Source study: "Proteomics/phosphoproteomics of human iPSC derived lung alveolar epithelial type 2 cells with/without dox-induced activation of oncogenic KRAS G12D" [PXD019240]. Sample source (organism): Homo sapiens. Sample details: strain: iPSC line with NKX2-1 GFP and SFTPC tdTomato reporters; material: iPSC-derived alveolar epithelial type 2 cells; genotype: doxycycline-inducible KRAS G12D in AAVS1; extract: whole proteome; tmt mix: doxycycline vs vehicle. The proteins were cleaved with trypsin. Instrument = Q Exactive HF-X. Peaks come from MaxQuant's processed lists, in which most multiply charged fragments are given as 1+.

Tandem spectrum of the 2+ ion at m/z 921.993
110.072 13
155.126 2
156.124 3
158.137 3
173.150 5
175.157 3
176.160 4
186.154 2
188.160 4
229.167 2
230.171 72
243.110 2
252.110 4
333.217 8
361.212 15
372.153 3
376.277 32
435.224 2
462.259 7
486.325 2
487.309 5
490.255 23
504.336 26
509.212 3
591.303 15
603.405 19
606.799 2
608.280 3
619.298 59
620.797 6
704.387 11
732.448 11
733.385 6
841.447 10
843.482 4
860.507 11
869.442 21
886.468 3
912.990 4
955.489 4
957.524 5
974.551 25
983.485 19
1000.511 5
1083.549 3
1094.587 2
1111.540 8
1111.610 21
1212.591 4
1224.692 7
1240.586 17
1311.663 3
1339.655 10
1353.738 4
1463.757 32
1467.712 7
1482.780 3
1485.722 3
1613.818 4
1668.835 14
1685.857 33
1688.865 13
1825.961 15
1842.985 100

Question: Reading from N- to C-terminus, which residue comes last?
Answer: Lysine, K.

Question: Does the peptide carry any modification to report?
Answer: Yes, this peptide has a TMT 6/10/11-plex tag on the N-terminus and a TMT 6/10/11-plex tag on K11.

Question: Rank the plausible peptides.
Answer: (+229.16)-MEELHNQEVQK(+229.16) [high, 99%]

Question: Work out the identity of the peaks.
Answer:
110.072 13 imm. H
155.126 2 unassigned
156.124 3 unassigned
158.137 3 unassigned
173.150 5 unassigned
175.157 3 unassigned
176.160 4 unassigned
186.154 2 unassigned
188.160 4 unassigned
229.167 2 unassigned
230.171 72 cleaved tag
243.110 2 internal NQ
252.110 4 internal HN
333.217 8 a1
361.212 15 b1
372.153 3 internal NQE
376.277 32 y1
435.224 2 b5(2+)
462.259 7 a2
486.325 2 y2-H2O
487.309 5 y2-NH3
490.255 23 b2
504.336 26 y2
509.212 3 internal HNQE
591.303 15 a3
603.405 19 y3
606.799 2 unassigned
608.280 3 unassigned
619.298 59 b3
620.797 6 b8(2+)
704.387 11 unassigned
732.448 11 y4
733.385 6 y10-NH3(2+)
841.447 10 a5
843.482 4 y5-NH3
860.507 11 y5
869.442 21 b5
886.468 3 unassigned
912.990 4 parent-H2O(2+)
955.489 4 a6
957.524 5 y6-NH3
974.551 25 y6
983.485 19 b6
1000.511 5 unassigned
1083.549 3 a7
1094.587 2 y7-NH3
1111.540 8 b7
1111.610 21 y7
1212.591 4 a8
1224.692 7 y8
1240.586 17 b8
1311.663 3 a9
1339.655 10 b9
1353.738 4 y9
1463.757 32 unassigned
1467.712 7 b10
1482.780 3 y10
1485.722 3 unassigned
1613.818 4 unassigned
1668.835 14 unassigned
1685.857 33 unassigned
1688.865 13 unassigned
1825.961 15 unassigned
1842.985 100 parent

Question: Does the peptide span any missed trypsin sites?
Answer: No missed sites.

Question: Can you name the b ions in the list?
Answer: b1, b2, b3, b5, b6, b7, b8, b9 and b10.